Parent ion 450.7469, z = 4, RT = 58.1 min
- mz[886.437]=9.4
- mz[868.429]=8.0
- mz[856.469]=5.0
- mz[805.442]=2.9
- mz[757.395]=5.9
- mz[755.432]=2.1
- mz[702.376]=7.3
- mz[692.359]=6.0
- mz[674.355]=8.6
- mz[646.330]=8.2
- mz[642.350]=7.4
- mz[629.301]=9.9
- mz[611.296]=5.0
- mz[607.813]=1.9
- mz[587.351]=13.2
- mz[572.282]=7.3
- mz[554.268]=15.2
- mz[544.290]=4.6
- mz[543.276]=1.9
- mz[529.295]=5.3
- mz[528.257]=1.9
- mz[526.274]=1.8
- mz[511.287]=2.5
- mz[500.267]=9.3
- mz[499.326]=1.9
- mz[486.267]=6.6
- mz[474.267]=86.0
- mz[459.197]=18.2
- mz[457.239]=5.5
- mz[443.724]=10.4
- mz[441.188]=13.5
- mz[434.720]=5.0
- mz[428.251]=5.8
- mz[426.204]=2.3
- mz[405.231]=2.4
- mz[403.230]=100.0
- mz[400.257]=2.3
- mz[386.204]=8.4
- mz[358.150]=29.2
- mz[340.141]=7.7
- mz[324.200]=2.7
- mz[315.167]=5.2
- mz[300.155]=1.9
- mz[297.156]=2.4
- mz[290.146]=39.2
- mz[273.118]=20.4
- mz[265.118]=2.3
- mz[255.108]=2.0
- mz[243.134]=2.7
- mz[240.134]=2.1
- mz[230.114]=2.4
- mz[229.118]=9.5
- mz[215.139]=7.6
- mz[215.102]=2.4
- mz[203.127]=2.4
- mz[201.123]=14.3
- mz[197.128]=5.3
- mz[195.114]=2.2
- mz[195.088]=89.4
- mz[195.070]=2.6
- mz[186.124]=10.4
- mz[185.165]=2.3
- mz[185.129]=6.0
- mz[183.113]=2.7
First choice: GHYTIGKEIVDLALDR (0.99)
PTMs: none; Calculated monoisotopic mass: 1798.9577 Da; Precursor mass error: +0.4 ppm; Share of listed intensity explained: 87%; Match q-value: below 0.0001
Identified fragments: internal-LA (185.129) | internal-GK (186.124) | b2 (195.088) | internal-TI-H2O (197.128) | internal-DL-CO (201.123) | internal-VD (215.102) | internal-TI (215.139) | internal-DL (229.118) | internal-EI (243.134) | internal-YT (265.118) | y2-NH3 (273.118) | y2 (290.146) | internal-GKE-H2O (297.156) | internal-DLA (300.155) | internal-GKE (315.167) | b3-H2O (340.141) | b3 (358.150) | y3-NH3 (386.204) | internal-TIGK (400.257) | y3 (403.230) | internal-IGKE (428.251) | b8-H2O²⁺ (434.720) | b4-H2O (441.188) | b8²⁺ (443.724) | y4-NH3 (457.239) | b4 (459.197) | y4 (474.267) | b9²⁺ (500.267) | a5 (544.290) | b5-H2O (554.268) | b5 (572.282) | y5 (587.351) | b6-H2O (611.296) | b6 (629.301) | y6 (702.376) | b7 (757.395) | b8-H2O (868.429) | b8 (886.437)

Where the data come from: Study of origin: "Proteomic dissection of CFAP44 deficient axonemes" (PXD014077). The sample material stems from Leishmania mexicana MHOM/GT/2001/U1103. Sample conditions: strain: MHOM/GT/2001/U1103 Cas9 T7; material: flagellar skeletons (axonemes) of promastigotes; genotype: parental (Cas9 T7); extract: detergent- and salt-insoluble flagellar skeleton fraction. The enzyme used for digestion was trypsin. For these measurements the instrument was Q Exactive and fragmentation was done by HCD.